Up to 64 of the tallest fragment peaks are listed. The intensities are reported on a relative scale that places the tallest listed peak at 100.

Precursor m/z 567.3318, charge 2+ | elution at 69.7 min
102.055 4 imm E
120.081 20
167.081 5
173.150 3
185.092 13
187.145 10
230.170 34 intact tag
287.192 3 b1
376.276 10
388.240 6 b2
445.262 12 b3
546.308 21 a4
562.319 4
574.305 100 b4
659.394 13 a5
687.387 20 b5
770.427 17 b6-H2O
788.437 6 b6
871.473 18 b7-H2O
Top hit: [+229.1629]-GTGELTTLL (secure)
Modifications: a TMT 6/10/11-plex tag on the N-terminus
Elemental formula: C47[13C]4H89N10[15N]O17
Matched intensity: 79%
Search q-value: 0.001
Neutral mass: 1132.649 Da
Peptide ends: one end was not made by the enzyme
Order not shown by the fragments: T7-L9

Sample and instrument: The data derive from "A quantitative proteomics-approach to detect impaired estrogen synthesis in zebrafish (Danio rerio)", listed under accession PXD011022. The specimen is from Danio rerio. Recorded for this sample: material: liver; time: 21 days exposure. Digest: trypsin. Tandem mass spectra were obtained on Q Exactive.